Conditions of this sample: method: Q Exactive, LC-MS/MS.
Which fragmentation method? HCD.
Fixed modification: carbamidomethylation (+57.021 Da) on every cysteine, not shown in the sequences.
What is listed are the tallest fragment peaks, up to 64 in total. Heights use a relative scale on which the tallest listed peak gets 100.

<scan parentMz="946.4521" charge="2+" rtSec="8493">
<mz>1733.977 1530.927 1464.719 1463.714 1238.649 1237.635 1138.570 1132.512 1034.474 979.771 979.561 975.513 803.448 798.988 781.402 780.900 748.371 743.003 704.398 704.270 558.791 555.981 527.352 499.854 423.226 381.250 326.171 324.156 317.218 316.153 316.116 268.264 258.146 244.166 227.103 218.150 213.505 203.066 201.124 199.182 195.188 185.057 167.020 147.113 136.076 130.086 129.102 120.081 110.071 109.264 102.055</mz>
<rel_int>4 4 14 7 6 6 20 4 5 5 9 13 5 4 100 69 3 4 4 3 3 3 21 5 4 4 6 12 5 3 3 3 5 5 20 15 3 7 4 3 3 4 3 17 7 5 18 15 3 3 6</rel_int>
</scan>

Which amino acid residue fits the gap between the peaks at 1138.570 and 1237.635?
gap=99.065; residue=valine (V); residue mass=99.068

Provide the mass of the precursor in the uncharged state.
1890.890 Da, i.e. (m/z − 1.00728) × 2.

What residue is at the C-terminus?
K, lysine.

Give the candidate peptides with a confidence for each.
SDEPPEVYGDFEPLVAK
Probability: 99%
Alternatives: none close

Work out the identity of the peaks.
- y1, 147.113
- y2, 218.150
- y3, 317.218
- y5, 527.352
- y9, 975.513
- y10, 1138.570
- y11, 1237.635
- y14^2, 780.900
- b2, 203.066
- y1-H2O, 129.102
- y1-NH3, 130.086
- y2-NH3, 201.124
- b2-H2O, 185.057
- internal EP, 227.103
- internal EPP, 324.156
- internal PEV, 326.171
- internal PLVA, 381.250
- internal PPEV, 423.226
- imm(E), 102.055
- imm(F), 120.081
- imm(Y), 136.076
- y14^2 M+1, 781.402

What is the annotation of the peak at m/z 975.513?
m/z 975.513 is y9: the last 9 residues (GDFEPLVAK), charge 1+.

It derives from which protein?
Torsin-1A-interacting protein 1 (TOR1AIP1, Q5JTV8), residues 60 to 76.

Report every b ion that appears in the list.
b2.

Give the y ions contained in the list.
y1, y2, y3, y5, y9, y10, y11 and y14.